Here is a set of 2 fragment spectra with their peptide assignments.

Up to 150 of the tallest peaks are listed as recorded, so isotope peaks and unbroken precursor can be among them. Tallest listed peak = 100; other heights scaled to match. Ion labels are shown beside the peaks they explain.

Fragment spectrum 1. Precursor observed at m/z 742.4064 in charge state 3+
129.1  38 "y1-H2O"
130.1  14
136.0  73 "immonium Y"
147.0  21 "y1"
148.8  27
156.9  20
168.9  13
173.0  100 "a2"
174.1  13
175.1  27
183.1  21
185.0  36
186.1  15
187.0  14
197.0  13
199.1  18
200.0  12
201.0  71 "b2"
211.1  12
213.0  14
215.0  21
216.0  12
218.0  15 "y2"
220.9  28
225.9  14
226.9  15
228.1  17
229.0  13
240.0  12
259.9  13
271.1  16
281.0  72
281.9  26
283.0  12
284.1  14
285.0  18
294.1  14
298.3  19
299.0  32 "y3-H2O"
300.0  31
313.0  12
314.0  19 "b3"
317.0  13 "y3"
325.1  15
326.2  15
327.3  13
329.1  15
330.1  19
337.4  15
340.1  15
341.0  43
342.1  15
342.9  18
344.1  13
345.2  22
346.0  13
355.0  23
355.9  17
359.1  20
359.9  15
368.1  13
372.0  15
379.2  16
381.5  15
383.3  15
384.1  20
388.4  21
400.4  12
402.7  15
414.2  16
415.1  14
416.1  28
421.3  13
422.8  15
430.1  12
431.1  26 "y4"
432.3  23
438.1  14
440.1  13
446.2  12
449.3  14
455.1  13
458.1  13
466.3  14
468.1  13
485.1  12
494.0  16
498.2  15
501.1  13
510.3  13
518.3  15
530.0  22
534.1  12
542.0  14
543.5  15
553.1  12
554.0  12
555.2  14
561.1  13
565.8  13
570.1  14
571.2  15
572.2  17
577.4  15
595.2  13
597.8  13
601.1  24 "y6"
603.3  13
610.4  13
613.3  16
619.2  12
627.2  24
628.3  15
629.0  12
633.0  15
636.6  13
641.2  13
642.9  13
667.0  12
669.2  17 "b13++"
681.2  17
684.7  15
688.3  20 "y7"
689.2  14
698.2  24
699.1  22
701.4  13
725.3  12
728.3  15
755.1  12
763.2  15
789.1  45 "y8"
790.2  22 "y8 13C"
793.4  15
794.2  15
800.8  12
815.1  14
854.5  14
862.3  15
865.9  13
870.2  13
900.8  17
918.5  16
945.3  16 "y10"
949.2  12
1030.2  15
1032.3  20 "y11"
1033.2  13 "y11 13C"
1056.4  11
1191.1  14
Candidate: TVLTGTKDTIYSGVTSAVNVAK
Match confidence: 99%
Monoisotopic mass: 2224.1951 Da; Error: +1.0 ppm; From protein: Perilipin-4 (PLIN4, Q96Q06); Protein's organism: Homo sapiens

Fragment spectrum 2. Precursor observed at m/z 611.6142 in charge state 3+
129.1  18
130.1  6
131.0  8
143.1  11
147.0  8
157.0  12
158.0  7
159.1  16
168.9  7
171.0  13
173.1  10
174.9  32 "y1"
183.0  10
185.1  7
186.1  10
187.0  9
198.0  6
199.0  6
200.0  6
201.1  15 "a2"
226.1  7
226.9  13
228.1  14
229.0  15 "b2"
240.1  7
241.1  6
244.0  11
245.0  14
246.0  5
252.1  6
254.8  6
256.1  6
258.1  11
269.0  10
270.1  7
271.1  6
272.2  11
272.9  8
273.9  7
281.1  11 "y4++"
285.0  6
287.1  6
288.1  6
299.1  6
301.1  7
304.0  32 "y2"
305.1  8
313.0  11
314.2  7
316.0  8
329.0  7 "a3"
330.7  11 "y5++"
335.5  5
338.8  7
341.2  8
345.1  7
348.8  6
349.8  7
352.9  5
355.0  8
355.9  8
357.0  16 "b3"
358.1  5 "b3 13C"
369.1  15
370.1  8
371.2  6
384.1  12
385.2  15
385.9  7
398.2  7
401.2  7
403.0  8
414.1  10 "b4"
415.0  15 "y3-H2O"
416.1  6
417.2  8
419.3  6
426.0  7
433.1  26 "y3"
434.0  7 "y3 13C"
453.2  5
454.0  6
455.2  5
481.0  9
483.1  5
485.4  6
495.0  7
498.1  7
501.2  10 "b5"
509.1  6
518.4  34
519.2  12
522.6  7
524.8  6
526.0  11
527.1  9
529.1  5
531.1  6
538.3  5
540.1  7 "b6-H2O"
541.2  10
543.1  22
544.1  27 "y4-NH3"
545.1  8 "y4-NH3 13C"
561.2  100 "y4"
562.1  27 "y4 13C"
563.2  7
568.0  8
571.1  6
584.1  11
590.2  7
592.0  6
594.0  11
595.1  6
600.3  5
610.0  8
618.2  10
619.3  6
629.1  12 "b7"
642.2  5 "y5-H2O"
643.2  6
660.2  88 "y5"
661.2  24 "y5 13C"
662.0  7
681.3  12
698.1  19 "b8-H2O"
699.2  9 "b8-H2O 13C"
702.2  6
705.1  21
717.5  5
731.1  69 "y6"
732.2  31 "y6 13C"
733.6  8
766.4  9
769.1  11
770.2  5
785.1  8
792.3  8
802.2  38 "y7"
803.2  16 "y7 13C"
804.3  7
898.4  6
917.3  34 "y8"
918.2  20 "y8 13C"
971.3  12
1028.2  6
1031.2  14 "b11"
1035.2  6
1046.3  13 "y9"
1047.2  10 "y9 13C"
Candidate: LDQGSGASAEDAAVQEER
Match confidence: 99%
Monoisotopic mass: 1831.8184 Da; Error: +1.3 ppm; From protein: Perilipin-4 (PLIN4, Q96Q06); Protein's organism: Homo sapiens

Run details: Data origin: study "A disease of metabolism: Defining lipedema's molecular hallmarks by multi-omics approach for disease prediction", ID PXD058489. The sample was sourced from Homo sapiens. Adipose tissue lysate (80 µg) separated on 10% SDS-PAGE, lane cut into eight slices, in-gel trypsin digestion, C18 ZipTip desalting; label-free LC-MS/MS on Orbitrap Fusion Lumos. The digestion used trypsin. MS/MS acquired on Orbitrap Fusion Lumos. MS2 resolution: low (0.5 m/z tolerance).